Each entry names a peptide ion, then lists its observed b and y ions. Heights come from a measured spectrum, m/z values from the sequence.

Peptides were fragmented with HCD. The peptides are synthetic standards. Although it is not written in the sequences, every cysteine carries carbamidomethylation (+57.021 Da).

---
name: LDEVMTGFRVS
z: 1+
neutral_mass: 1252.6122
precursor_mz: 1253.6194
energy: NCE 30
mz_array: [229.118,358.161,361.219,457.229,565.309,588.270,666.357,746.339,797.397,893.407,896.466,1025.508,1049.508,1148.577]
intensity_array: [5,14,4,10,4,4,5,3,5,3,25,100,24,12]
label: ["b2+","b3+","y3+","b4+","y5+","b5+","y6+","b7+","y7+","b8+","y8+","y9+","b9+","b10+"]

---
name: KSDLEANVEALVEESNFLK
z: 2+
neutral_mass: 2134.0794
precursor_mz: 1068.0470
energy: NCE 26
mz_array: [147.113,260.197,331.161,407.265,444.245,521.308,573.288,608.340,644.325,737.383,758.368,857.436,864.918,866.425,938.452,965.494,986.479,994.994,1004.000,1057.516,1078.578,1149.615,1170.600,1269.668,1278.658,1377.726,1398.711,1491.769,1527.754,1562.806,1614.786,1691.849,1728.829,1804.933,1875.897,1919.960,1988.981]
intensity_array: [10,13,15,8,13,13,28,38,31,26,13,54,5,59,49,51,49,10,8,28,38,54,49,41,100,36,21,44,18,67,8,31,8,13,10,8,8]
label: ["y1+","y2+","b3+","y3+","b4+","y4+","b5+","y5+","b6+","y6+","b7+","b8+","b16++","y7+","b17++","y8+","b9+","b18++","y18++","b10+","y9+","y10+","b11+","b12+","y11+","y12+","b13+","y13+","b14+","y14+","b15+","y15+","b16+","y16+","b17+","y17+","b18+"]

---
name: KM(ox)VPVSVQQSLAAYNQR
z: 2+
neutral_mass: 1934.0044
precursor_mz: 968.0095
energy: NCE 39
mz_array: [175.119,276.138,303.178,375.206,417.220,472.259,580.284,607.334,639.333,651.321,722.358,757.428,835.442,922.474,1050.533,1178.591,1277.660,1364.692,1463.760,1560.813,1659.881]
intensity_array: [85,98,20,51,33,7,43,6,16,61,65,7,41,94,57,100,38,66,9,55,7]
label: ["y1+","b2+","y2+","b3+","y3+","b4+","y4+","b11++","y11++","y5+","y6+","b7+","y7+","y8+","y9+","y10+","y11+","y12+","y13+","y14+","y15+"]

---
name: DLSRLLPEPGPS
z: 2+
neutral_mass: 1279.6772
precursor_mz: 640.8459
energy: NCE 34
mz_array: [203.103,229.118,260.124,357.177,398.240,472.251,583.272,585.336,698.420,795.472,924.515,1078.589]
intensity_array: [79,1,21,100,2,5,6,6,26,2,40,10]
label: ["y2+","b2+","y3+","y4+","b7++","b4+","y6+","b5+","b6+","b7+","b8+","b10+"]

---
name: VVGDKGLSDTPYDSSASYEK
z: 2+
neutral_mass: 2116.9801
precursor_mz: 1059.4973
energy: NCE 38
mz_array: [147.113,199.144,256.166,276.155,371.193,439.219,499.287,526.251,556.309,597.288,669.393,684.320,771.352,871.452,874.405,886.379,972.500,1146.495,1247.543,1362.570,1449.602]
intensity_array: [43,62,12,49,36,53,11,87,55,42,29,41,93,24,10,39,24,100,33,18,27]
label: ["y1+","b2+","b3+","y2+","b4+","y3+","b5+","y4+","b6+","y5+","b7+","y6+","y7+","b9+","y16++","y8+","b10+","y10+","y11+","y12+","y13+"]

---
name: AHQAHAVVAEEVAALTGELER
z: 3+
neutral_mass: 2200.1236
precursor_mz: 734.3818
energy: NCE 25
mz_array: [175.119,209.103,304.162,358.185,407.720,417.246,443.238,507.759,546.288,572.281,603.310,616.295,621.815,657.333,692.852,704.357,715.363,749.394,799.918,814.432,817.441,828.429,885.469,888.479,892.950,949.492,959.516,1014.512,1058.584,1143.554,1187.627,1242.623,1313.660,1384.697]
intensity_array: [5,1,4,1,6,4,7,19,8,100,60,1,59,79,86,62,9,29,31,9,37,1,5,43,4,2,43,7,8,11,5,4,1,2]
label: ["y1+","b2+","y2+","b7++","b8++","y3+","b9++","b10++","y4+","b11++","y5+","b6+","b12++","b13++","b14++","y6+","b7+","b15++","b16++","b8+","y7+","b17++","b9+","y8+","b18++","b19++","y9+","b10+","y10+","b11+","y11+","b12+","b13+","b14+"]